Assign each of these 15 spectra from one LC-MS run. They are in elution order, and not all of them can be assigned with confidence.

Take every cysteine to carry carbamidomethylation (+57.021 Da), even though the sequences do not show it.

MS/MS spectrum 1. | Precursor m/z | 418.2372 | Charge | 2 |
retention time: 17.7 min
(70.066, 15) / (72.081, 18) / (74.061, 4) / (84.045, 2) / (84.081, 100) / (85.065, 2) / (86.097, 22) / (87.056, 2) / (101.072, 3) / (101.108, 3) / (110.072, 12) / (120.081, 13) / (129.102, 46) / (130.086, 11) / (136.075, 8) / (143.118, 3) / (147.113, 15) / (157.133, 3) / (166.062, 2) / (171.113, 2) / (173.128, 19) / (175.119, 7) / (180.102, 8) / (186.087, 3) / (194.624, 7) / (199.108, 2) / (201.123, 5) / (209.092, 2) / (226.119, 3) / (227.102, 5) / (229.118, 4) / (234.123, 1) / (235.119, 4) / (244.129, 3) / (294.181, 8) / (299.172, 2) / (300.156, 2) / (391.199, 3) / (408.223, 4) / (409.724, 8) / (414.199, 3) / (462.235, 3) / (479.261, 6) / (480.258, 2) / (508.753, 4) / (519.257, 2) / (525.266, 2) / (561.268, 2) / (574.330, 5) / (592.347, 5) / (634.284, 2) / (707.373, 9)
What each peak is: K-NH3 immonium = 84.081, L/I immonium = 86.097, N immonium = 87.056, a1 = 101.108, F immonium = 120.081, y1-H2O = 129.102, y1-NH3 = 130.086, y1 = 147.113, b2-H2O = 226.119, b2-NH3 = 227.102, b2 = 244.129, y2 = 294.181, internal IAN = 299.172, internal DIA = 300.156, y3-NH3 = 391.199, y3 = 408.223, precursor-NH3++ = 409.724, internal DIAN = 414.199, y4-NH3 = 462.235, y4 = 479.261, b5-NH3 = 525.266, y5 = 592.347, y6 = 707.373
Best match: KDIANFK [high]
Matched intensity: 65%
Precursor neutral mass: 834.460 Da

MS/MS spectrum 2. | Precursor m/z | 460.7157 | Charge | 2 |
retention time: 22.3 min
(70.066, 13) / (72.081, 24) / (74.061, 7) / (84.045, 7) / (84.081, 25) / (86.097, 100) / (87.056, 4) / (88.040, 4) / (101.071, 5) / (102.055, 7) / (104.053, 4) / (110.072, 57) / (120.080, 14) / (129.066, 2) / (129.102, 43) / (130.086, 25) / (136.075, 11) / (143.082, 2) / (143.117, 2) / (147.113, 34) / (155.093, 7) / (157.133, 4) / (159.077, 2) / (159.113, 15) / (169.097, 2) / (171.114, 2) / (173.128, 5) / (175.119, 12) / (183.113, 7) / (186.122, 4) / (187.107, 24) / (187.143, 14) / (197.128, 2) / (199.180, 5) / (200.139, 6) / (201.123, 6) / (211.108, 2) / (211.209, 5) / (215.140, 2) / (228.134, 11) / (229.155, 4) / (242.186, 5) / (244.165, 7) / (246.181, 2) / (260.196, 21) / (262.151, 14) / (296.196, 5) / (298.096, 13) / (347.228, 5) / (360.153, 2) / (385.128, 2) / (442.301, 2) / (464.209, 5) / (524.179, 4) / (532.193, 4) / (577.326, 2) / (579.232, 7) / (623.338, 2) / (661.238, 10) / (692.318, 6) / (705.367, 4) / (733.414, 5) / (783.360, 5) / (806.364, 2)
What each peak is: E-H2O immonium = 84.045, K-NH3 immonium = 84.081, L/I immonium = 86.097, E immonium = 102.055, H immonium = 110.072, F immonium = 120.080, y1-H2O = 129.102, y1-NH3 = 130.086, y1 = 147.113, y2-H2O = 242.186, y2 = 260.196, b2 = 298.096, b3 = 385.128, internal CSFE = 524.179, b4 = 532.193, y5 = 623.338, b5 = 661.238
Best match: HCSFELK [low] / HCSFEIK [very low]
Precursor neutral mass: 919.417 Da

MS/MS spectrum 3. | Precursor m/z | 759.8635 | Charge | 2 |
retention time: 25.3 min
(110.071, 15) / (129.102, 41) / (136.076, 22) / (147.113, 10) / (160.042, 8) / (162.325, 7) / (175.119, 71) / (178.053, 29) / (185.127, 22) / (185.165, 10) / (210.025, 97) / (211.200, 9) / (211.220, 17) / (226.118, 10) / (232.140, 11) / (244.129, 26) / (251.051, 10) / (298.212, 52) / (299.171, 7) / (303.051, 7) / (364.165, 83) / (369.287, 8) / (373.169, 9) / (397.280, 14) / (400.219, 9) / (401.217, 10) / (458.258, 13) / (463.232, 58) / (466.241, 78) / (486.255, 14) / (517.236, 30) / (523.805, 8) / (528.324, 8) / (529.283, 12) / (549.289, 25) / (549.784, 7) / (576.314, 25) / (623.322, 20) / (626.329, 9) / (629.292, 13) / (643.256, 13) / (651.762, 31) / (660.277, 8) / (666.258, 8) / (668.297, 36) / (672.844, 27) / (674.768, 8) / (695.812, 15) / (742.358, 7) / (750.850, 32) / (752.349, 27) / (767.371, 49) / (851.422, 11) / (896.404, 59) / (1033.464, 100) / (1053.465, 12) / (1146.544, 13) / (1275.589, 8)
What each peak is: H immonium = 110.071, Y immonium = 136.076, y1 = 175.119, b2-H2O = 226.118, b2 = 244.129, b3 = 373.169, a4 = 458.258, y4 = 466.241, b4 = 486.255, y9++ = 517.236, b5 = 623.322, y11-H2O++ = 629.292, y6 = 668.297, y12++ = 695.812, precursor-H2O++ = 750.850, b6 = 752.349, y7 = 767.371, b7 = 851.422, y8 = 896.404, y9 = 1033.464, b9 = 1053.465, y10 = 1146.544, y11 = 1275.589
Best match: KDEIHEVSDGYAR [high]
Matched intensity: 49%
Precursor neutral mass: 1517.712 Da

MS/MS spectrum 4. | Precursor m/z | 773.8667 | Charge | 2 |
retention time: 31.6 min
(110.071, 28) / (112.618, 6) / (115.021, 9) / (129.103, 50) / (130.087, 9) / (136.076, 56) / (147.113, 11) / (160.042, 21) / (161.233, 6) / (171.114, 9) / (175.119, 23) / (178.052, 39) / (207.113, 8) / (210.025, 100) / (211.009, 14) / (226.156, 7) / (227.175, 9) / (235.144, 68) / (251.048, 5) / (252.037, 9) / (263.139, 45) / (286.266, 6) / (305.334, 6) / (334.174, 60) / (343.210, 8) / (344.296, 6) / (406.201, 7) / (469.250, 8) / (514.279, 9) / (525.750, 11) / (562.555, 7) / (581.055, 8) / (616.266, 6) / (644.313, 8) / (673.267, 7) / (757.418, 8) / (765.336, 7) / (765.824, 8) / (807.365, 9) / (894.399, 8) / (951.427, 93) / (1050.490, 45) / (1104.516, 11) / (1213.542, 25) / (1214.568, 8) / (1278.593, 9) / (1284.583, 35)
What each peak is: H immonium = 110.071, Y immonium = 136.076, internal VA = 171.114, y1 = 175.119, a2 = 235.144, b2 = 263.139, b3 = 334.174, y4 = 406.201, y10++ = 525.750, y6 = 644.313, precursor-NH3++ = 765.336, y7 = 807.365, y8 = 894.399, y9 = 951.427, y10 = 1050.490, y11 = 1213.542, y12 = 1284.583
Best match: YVAYVGSYTHGSSR [high]
Matched intensity: 56%
Precursor neutral mass: 1545.719 Da

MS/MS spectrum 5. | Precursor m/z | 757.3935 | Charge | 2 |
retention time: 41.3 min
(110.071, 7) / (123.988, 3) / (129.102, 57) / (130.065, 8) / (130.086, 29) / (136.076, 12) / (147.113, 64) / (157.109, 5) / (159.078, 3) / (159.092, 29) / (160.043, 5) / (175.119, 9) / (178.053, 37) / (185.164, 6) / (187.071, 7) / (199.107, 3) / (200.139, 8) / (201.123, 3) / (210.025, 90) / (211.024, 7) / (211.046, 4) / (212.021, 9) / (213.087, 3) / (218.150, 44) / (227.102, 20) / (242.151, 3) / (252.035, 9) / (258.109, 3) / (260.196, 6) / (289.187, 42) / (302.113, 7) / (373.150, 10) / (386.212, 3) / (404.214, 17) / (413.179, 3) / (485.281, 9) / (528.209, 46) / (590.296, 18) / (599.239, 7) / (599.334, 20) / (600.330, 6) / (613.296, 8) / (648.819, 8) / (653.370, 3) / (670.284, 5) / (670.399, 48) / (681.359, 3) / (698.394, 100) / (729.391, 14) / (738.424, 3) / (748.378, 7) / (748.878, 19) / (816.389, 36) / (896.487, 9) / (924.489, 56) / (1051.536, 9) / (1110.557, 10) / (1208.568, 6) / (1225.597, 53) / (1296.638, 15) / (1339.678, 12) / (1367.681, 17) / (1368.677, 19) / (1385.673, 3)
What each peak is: y1-H2O = 129.102, y1-NH3 = 130.086, y1 = 147.113, internal GT = 159.078, W immonium = 159.092, internal DA = 187.071, internal PE-CO = 199.107, y2-H2O = 200.139, y2-NH3 = 201.123, y2 = 218.150, internal PE = 227.102, internal DAA = 258.109, y3 = 289.187, internal WD = 302.113, internal WDA = 373.150, b4 = 386.212, y4 = 404.214, internal PEW = 413.179, b5 = 485.281, internal PEWD = 528.209, y5 = 590.296, b6 = 599.334, b11++ = 613.296, b12++ = 648.819, internal PEWDAA = 670.284, a7 = 670.399, b7-NH3 = 681.359, b7 = 698.394, precursor-H2O++ = 748.378, precursor-NH3++ = 748.878, y7 = 816.389, b9 = 924.489, b10 = 1110.557, b11-NH3 = 1208.568, b11 = 1225.597, b12 = 1296.638, y13-H2O = 1339.678, b13 = 1367.681, b13 iso1 = 1368.677
Best match: RGTAVNVPEWDAAK [high]
Matched intensity: 76%
Precursor neutral mass: 1512.772 Da

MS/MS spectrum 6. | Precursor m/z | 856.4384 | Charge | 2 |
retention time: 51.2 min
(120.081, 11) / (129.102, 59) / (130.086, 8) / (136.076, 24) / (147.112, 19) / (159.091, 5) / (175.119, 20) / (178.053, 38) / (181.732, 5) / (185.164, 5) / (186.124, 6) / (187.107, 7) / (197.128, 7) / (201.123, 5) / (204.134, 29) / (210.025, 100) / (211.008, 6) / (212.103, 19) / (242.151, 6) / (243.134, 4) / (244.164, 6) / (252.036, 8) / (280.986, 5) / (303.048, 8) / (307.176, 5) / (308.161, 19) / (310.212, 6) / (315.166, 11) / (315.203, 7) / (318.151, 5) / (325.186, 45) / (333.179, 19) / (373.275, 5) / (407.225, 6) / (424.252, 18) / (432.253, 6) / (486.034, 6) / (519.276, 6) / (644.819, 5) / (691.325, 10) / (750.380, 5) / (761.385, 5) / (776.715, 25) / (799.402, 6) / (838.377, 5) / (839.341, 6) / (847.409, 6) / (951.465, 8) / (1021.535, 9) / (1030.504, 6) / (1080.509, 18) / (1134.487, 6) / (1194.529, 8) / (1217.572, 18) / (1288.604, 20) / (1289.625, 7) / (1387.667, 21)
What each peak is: F immonium = 120.081, y1-H2O = 129.102, y1-NH3 = 130.086, y1 = 147.112, y2-H2O = 186.124, y2-NH3 = 187.107, y2 = 204.134, b2 = 212.103, b3-H2O = 307.176, b3-NH3 = 308.161, internal PIV = 310.212, y3-H2O = 315.166, b3 = 325.186, y3 = 333.179, b4-NH3 = 407.225, b4 = 424.252, y4 = 432.253, y5 = 519.276, y12++ = 644.819, y7 = 691.325, b7 = 761.385, y15++ = 799.402, y9 = 951.465, b9 = 1021.535, y10 = 1080.509, y11 = 1217.572, y12 = 1288.604, y13 = 1387.667
Best match: NPIVAHEFLGDSVEGK [high]
Matched intensity: 55%
Precursor neutral mass: 1710.862 Da

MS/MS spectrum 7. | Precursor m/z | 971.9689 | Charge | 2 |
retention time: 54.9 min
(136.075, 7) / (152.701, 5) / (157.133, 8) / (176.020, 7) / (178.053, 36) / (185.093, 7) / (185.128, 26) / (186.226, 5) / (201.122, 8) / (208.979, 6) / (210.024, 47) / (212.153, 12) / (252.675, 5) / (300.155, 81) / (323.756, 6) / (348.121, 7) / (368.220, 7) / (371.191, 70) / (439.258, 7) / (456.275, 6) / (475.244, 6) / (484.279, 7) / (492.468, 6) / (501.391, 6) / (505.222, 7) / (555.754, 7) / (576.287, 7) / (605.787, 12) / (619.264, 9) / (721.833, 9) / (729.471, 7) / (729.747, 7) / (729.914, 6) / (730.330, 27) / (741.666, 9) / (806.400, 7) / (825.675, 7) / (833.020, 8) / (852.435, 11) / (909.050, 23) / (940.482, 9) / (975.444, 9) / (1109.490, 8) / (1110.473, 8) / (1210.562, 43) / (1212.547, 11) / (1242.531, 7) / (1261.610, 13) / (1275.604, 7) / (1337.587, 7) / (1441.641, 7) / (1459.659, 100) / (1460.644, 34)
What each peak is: internal IA-CO = 157.133, internal PS = 185.093, internal IA = 185.128, y2-NH3 = 201.122, b3 = 300.155, b4 = 371.191, b5 = 484.279, y5 = 505.222, y6 = 619.264, y14-NH3++ = 721.833, y14++ = 730.330, y9 = 975.444, y12 = 1275.604, y14-H2O = 1441.641, y14 = 1459.659
Best match: ADIALPSATQNEINGDDAK [fairly high]
Matched intensity: 47%
Precursor neutral mass: 1941.923 Da

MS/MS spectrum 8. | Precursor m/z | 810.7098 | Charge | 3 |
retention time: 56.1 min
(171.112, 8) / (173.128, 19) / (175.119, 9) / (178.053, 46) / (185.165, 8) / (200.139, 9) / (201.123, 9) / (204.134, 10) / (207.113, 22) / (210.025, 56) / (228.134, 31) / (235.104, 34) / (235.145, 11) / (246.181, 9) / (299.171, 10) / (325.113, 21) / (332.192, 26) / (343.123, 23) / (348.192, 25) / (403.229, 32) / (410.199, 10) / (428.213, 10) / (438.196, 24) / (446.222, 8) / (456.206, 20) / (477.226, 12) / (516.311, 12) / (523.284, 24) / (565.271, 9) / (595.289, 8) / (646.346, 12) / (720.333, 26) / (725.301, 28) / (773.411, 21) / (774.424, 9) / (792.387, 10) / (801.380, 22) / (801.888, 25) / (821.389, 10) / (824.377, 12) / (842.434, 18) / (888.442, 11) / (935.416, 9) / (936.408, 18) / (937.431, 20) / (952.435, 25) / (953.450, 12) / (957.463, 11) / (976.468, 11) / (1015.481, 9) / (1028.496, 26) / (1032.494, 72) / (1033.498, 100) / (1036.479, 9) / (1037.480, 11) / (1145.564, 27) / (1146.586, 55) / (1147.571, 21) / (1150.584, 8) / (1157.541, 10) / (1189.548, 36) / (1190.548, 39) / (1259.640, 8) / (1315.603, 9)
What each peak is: a2 = 200.139, b2 = 228.134, y2 = 246.181, y4 = 523.284, b5 = 565.271, b6 = 725.301, b7 = 824.377, y7 = 842.434, b8 = 952.435, y8 = 957.463, y9 = 1028.496, y10 = 1157.541, y12 = 1315.603
Best match: NIHEACVQYGTEADGYVNYVK [high]
Matched intensity: 17%
Precursor neutral mass: 2429.108 Da

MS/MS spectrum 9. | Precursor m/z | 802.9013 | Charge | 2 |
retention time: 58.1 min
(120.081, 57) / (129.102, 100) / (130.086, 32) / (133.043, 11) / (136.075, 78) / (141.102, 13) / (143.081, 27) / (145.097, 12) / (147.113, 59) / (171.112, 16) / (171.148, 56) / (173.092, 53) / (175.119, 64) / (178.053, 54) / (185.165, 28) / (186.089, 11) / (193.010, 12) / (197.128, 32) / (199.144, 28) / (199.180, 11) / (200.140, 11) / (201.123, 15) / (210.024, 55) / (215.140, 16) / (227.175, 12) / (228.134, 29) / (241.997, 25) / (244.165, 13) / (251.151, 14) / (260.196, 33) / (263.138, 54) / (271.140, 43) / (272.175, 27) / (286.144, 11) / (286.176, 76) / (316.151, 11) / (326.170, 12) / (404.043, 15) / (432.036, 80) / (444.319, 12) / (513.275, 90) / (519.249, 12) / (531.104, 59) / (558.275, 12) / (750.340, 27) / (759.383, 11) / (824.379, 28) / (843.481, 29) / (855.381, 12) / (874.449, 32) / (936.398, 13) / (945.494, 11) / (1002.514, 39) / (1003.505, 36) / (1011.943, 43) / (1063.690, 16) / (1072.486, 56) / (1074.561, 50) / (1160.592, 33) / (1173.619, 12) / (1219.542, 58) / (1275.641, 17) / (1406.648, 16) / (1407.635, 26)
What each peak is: a2 = 171.148, y1 = 175.119, b2 = 199.144, y2-H2O = 286.144, y4 = 519.249, y7 = 874.449, y8 = 945.494, y9 = 1002.514, y11 = 1160.592, y12 = 1275.641, y13 = 1406.648
Best match: VVMDGTGAELLTNER [fairly high]
Matched intensity: 16%
Precursor neutral mass: 1603.788 Da

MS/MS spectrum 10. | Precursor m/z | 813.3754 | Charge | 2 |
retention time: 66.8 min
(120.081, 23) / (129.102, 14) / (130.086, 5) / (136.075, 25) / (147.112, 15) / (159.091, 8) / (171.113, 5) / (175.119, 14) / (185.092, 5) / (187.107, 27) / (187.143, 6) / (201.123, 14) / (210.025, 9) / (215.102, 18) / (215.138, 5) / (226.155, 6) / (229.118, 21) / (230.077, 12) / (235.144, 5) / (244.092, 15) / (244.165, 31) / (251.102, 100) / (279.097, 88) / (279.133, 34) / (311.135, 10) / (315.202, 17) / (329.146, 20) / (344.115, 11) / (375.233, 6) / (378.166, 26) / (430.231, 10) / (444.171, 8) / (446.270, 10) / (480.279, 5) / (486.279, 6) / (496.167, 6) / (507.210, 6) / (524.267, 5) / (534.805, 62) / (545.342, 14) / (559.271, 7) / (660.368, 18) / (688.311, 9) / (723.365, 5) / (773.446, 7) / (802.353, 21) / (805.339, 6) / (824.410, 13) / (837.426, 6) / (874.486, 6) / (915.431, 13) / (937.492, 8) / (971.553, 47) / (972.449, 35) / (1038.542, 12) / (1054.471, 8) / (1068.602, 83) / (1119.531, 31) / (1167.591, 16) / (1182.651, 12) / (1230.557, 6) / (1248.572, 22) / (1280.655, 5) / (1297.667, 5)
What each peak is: F immonium = 120.081, y1-H2O = 129.102, y1-NH3 = 130.086, Y immonium = 136.075, y1 = 147.112, internal GL = 171.113, internal VE-CO = 201.123, y2-H2O = 226.155, internal VE = 229.118, internal NE = 244.092, y2 = 244.165, a2 = 251.102, b2 = 279.097, y3 = 315.202, b3 = 378.166, y4 = 430.231, b4 = 507.210, y5 = 559.271, y6 = 688.311, y7 = 802.353, y8 = 915.431, y9 = 972.449, y10 = 1119.531, y11-H2O = 1230.557, y11 = 1248.572
Best match: DYVEFGLNEEDAPK [fairly high]
Matched intensity: 50%
Precursor neutral mass: 1624.736 Da
Likely also present: DVNDNPPTLDVASLR (2+, m/z 813.41): y1 = 175.119, b2 = 215.102, b3 = 329.146, y3 = 375.233, b4 = 444.171, y4 = 446.270, y5 = 545.342, y6 = 660.368, y7 = 773.446, y9 = 971.553, y10 = 1068.602, y11 = 1182.651, y12 = 1297.667

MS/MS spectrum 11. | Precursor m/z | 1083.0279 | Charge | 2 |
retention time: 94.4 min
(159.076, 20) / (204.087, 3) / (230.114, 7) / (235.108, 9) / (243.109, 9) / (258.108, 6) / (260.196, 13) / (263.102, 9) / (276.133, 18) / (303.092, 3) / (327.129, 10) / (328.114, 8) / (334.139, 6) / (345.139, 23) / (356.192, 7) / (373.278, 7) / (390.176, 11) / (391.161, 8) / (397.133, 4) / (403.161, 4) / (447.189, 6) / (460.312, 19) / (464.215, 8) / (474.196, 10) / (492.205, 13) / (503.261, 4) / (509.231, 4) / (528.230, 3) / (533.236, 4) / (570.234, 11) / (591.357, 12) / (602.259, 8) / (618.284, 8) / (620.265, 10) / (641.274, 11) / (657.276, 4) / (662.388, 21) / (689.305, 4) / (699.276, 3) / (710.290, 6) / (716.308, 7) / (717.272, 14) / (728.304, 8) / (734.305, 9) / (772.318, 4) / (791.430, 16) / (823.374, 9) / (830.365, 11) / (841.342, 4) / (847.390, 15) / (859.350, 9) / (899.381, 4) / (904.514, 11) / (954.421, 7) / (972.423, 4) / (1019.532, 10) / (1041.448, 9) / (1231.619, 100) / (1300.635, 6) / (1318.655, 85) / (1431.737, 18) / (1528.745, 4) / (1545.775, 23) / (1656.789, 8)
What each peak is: b2 = 159.076, b3 = 230.114, internal DF-CO = 235.108, internal QN = 243.109, internal AAD = 258.108, y2 = 260.196, internal DF = 263.102, internal FQ = 276.133, b4-H2O = 327.129, internal PDD = 328.114, internal ADF = 334.139, b4 = 345.139, internal QNL = 356.192, y3 = 373.278, internal FQN = 390.176, internal DFQ = 391.161, y4 = 460.312, a5 = 464.215, b5-H2O = 474.196, b5 = 492.205, internal FQNL = 503.261, y5 = 591.357, b6-H2O = 602.259, b6 = 620.265, internal PDDIEA = 641.274, y6 = 662.388, b7 = 734.305, y7 = 791.430, b8-NH3 = 830.365, b8 = 847.390, y8 = 904.514, y9 = 1019.532, y11 = 1231.619, y12-H2O = 1300.635, y12 = 1318.655, y13 = 1431.737, y14-NH3 = 1528.745, y14 = 1545.775
Best match: SAADFQNLSPDDIEAMSILK [high]
Matched intensity: 79%
Precursor neutral mass: 2164.041 Da

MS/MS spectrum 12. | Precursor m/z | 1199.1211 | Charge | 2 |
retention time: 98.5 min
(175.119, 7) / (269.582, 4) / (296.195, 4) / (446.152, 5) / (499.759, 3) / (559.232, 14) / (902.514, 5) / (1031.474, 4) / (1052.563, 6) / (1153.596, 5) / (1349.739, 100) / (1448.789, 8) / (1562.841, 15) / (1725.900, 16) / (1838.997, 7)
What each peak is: y1 = 175.119, internal VPV = 296.195, b4 = 446.152, b5 = 559.232, b9-NH3 = 1031.474, y10 = 1052.563, y11 = 1153.596, y13 = 1349.739, y14 = 1448.789, y15 = 1562.841, y16 = 1725.900, y17 = 1838.997
Best match: DTDNILYNVPVTGLTGVTSVYR [fairly high]
Matched intensity: 94%
Precursor neutral mass: 2396.228 Da

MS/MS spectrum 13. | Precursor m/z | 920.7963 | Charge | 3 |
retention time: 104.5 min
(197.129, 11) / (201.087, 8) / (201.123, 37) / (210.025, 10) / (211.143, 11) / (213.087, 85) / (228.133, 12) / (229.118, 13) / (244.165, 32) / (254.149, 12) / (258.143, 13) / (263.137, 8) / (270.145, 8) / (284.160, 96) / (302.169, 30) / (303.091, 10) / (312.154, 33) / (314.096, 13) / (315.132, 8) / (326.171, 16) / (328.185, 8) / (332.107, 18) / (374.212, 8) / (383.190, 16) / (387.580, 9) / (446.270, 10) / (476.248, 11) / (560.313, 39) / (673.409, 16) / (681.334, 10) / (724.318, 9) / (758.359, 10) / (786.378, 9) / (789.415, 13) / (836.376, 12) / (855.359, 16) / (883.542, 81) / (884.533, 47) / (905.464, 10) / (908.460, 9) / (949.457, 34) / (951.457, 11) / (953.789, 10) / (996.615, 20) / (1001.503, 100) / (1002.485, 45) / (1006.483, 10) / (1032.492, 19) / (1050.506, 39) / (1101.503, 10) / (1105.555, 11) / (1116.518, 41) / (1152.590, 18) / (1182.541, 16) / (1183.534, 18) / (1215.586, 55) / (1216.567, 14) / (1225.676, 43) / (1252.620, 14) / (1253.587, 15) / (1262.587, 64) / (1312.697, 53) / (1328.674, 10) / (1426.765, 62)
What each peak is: y2 = 244.165, internal PDV = 312.154, internal PDL = 326.171, internal IVD = 328.185, b3 = 374.212, internal PDVA = 383.190, y4 = 476.248, y7 = 789.415, b7 = 836.376, b8 = 949.457, y9 = 1001.503, b9-H2O = 1032.492, b9 = 1050.506, y10 = 1116.518, y11 = 1215.586, b11 = 1262.587, y12 = 1328.674
Best match: YPIADFEITPDVAIVDPDLAETMPK [high]
Matched intensity: 33%
Precursor neutral mass: 2759.367 Da

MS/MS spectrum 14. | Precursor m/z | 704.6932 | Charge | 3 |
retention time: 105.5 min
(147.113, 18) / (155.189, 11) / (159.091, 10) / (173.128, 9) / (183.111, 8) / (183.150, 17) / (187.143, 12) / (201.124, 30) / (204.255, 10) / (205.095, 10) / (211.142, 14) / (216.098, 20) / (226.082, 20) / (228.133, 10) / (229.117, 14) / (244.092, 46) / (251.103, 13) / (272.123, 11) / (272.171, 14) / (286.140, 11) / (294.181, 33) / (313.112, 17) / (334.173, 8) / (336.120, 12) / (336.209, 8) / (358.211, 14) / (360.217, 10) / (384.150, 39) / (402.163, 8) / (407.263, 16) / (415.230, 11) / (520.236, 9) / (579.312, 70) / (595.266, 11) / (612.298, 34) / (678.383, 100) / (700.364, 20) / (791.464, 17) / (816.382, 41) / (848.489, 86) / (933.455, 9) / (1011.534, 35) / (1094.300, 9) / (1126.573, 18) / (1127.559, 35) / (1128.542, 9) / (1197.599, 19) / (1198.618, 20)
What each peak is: y1 = 147.113, internal PI-CO = 183.150, internal DL-CO = 201.124, internal FG = 205.095, internal PI = 211.142, a2 = 216.098, b2-H2O = 226.082, internal GVA = 228.133, internal DL = 229.117, b2 = 244.092, internal VGD = 272.123, internal VAD = 286.140, y2 = 294.181, b3-H2O = 313.112, internal YGI = 334.173, internal DYG = 336.120, internal PIF = 358.211, b4-H2O = 384.150, b4 = 402.163, y3 = 407.263, internal PIFG = 415.230, y5 = 579.312, b6-NH3 = 595.266, b6 = 612.298, y6 = 678.383, y7 = 791.464, b8 = 816.382, y8 = 848.489, y9 = 1011.534, y10 = 1126.573, y11 = 1197.599
Best match: NESAPIFGVADYGIVGDLFK [high]
Matched intensity: 79%
Precursor neutral mass: 2111.058 Da

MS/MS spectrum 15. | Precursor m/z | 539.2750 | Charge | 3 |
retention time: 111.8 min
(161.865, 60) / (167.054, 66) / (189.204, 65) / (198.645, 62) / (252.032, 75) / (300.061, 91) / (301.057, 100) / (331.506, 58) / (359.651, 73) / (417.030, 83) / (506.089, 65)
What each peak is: none
Best match: M[+15.9949]PMVENLYKRYR [very low] / MPM[+15.9949]VENLYKRYR [very low]
Precursor neutral mass: 1614.803 Da

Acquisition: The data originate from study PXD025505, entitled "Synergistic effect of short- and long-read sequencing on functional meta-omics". The proteins had been digested by trypsin. The instrument was Q Exactive HF.